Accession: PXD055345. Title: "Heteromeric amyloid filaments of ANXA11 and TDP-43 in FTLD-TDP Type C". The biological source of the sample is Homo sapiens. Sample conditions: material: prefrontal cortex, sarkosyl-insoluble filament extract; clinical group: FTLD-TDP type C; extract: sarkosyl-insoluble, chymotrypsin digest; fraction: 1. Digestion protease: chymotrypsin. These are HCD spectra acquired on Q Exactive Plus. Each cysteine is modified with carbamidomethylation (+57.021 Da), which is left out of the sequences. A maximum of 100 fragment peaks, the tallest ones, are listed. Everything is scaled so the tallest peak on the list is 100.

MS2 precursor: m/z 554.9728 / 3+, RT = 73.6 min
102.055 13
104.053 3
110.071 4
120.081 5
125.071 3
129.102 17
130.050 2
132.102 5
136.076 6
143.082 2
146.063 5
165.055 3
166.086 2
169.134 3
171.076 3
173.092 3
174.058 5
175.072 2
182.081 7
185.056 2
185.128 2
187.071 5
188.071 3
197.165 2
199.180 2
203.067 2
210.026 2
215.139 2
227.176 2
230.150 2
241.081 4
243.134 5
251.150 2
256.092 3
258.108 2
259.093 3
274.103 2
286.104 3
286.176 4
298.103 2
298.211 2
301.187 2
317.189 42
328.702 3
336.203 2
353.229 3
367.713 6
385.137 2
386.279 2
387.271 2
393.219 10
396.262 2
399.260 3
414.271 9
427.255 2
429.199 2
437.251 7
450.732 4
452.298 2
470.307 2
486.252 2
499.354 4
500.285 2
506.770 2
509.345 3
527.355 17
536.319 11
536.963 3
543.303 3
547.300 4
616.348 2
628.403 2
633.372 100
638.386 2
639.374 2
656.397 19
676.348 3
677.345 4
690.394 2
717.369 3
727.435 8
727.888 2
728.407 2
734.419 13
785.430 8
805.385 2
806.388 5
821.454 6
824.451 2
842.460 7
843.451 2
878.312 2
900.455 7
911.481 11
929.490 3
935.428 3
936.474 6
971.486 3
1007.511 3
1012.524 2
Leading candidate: KTALLEAN[Deamidated]STPVRVY (prob. 0.99)
Modifications: deamidation on N8 | Monoisotopic mass: 1661.8988 Da | Error: -1.4 ppm | Cleavages seen: 12 of 14 | Source protein: Isoform 2 of Pleckstrin homology domain-containing family B member 1 (PLEKHB1, Q9UF11-2) | Protein positions: 120-134 | Protein's organism: Homo sapiens
Interpreted peaks: 102.055: Imm-E | 136.076: Imm-Y | 173.092: TA internal | 175.072: N[Deamidated]S-CO internal | 182.081: y_1+ | 185.056: N[Deamidated]S-H2O internal | 185.128: AL internal | 187.071: AN[Deamidated] internal | 199.180: LL-CO internal | 203.067: N[Deamidated]S internal | 215.139: LE-CO internal | 227.176: LL internal | 230.150: b_2+ | 243.134: LE internal | 256.092: AN[Deamidated]S-H2O internal | 274.103: AN[Deamidated]S internal | 286.176: TAL internal | 298.211: ALL internal | 301.187: b_3+ | 317.189: y_5++ | 328.702: b_6++ | 353.229: PVR internal | 367.713: y_6++ | 386.279: a_4+ | 396.262: b_4-H2O+ | 399.260: TALL internal | 414.271: b_4+ | 427.255: ALLE internal | 429.199: LEAN[Deamidated] internal | 437.251: y_3+ | 452.298: PVRV internal | 506.770: b_10-H2O++ | 509.345: b_5-H2O+ | 527.355: b_5+ | 536.319: y_4+ | 616.348: y_5-NH3+ | 628.403: a_6+ | 633.372: y_5+ | 638.386: b_6-H2O+ | 639.374: b_6-NH3+ | 656.397: b_6+ | 727.435: b_7+ | 734.419: y_6+ | 821.454: y_7+ | 824.451: b_8-H2O+ | 842.460: b_8+ | 911.481: b_9-H2O+ | 929.490: b_9+ | 936.474: y_8+ | 1007.511: y_9+ | 1012.524: b_10-H2O+